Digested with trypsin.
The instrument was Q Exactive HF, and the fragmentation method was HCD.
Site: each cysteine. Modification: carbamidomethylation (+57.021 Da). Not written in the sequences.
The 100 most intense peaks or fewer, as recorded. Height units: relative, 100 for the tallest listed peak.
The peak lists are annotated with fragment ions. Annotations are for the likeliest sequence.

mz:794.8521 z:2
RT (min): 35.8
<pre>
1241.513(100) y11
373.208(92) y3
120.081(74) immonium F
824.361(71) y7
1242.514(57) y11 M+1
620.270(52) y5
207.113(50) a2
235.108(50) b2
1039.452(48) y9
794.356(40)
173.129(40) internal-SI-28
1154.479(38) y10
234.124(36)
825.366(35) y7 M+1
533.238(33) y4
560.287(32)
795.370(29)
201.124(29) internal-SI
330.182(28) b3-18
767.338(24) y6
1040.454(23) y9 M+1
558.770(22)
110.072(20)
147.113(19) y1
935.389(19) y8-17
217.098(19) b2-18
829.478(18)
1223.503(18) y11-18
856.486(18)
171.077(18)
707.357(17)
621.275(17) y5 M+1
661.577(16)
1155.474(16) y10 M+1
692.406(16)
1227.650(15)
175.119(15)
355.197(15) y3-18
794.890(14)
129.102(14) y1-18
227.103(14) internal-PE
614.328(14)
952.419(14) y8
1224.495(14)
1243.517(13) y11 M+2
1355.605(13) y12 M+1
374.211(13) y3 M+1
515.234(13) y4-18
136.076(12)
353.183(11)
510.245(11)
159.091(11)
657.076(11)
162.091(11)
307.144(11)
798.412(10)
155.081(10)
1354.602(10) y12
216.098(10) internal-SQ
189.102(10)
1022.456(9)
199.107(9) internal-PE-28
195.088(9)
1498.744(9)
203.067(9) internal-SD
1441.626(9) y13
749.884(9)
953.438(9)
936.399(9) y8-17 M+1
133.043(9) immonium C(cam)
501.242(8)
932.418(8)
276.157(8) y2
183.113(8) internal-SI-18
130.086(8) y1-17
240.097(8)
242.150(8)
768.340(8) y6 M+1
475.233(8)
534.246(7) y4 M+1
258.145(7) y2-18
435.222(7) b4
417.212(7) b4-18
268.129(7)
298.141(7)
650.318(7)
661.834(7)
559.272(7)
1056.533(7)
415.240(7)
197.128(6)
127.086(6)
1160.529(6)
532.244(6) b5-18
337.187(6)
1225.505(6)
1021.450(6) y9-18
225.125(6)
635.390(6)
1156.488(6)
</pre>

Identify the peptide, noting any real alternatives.
FSISDSQGFSCPEK
Reliability: 0.99
Also possible: none found